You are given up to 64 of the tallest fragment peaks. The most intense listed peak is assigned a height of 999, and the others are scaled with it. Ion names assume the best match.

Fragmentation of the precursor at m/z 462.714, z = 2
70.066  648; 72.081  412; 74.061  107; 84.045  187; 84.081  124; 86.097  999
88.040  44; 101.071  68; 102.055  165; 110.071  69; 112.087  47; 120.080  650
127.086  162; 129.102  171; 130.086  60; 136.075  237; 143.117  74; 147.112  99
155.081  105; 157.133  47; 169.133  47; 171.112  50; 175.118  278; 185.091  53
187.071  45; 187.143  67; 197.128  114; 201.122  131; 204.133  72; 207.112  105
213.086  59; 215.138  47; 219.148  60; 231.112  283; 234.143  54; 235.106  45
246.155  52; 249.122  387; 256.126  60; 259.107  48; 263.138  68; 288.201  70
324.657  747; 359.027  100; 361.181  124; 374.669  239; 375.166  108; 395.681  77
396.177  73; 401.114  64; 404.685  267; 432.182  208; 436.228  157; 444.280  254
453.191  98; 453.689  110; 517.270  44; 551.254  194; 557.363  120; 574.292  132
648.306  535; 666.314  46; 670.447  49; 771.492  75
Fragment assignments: 175.118: y1 +R, 436.228: y3 +NF, 551.254: y4 +D, 648.306: y5 +P, 324.657: y5^2, 259.107: b2-H2O, 102.055: a1, 249.122: a2, 70.066: imm(P), 84.045: imm(E-H2O), 88.040: imm(D), 112.087: imm(R-NH3), 120.080: imm(F)
Peptide: EFPDNFR (95%)
Mods: none; Calculated mass: 923.4137 Da; Intensity explained: 39%; Bonds covered: 4 of 6; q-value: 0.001; Precursor neutral mass: 923.413 Da; Residues the ladder does not order: E1-F2, N5-F6

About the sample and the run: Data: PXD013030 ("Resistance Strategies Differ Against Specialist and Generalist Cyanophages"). The sample: organism: Synechococcus; treatment: cyanophage infection. The peptides come from proteins digested with trypsin. Tandem mass spectra were obtained on Q Exactive by means of HCD fragmentation.